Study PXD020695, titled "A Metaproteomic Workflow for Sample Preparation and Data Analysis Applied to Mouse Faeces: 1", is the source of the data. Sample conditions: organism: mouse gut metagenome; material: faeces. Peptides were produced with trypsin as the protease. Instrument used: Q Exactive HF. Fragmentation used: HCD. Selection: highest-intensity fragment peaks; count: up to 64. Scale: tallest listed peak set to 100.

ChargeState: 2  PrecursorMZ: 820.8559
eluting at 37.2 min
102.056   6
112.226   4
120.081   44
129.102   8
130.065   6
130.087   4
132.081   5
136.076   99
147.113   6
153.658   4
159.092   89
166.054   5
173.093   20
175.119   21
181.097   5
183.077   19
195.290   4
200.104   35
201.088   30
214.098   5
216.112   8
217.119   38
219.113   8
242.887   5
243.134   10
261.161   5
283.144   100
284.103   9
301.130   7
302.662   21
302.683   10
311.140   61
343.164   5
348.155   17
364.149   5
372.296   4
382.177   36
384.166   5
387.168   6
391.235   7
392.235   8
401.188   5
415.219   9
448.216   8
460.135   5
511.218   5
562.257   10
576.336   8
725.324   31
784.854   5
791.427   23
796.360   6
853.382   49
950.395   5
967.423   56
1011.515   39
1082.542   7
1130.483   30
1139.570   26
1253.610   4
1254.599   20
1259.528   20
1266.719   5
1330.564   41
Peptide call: YFAEYNGAYNGSER - 0.99
Chemical formula: C73H97N19O25 | Error: +4.2 ppm | Intensity explained: 60% | Observed mass: 1639.697 Da | Residues whose order the peaks leave open: Y1-F2, G11-E13
Peak labels: imm. E = 102.056, imm. F = 120.081, imm. Y = 136.076, int(AE-CO) = 173.093, y1 = 175.119, int(AE-H2O) = 183.077, int(AE) = 201.088, int(FA) = 219.113, a2 = 283.144, b2 = 311.140, int(FAE) = 348.155, int(AEY) = 364.149, b3 = 382.177, y4 = 448.216, b4 = 511.218, y5 = 562.257, y6 = 725.324, y7 = 796.360, y8 = 853.382, y9-NH3 = 950.395, y9 = 967.423, y10 = 1130.483, y11 = 1259.528, y12 = 1330.564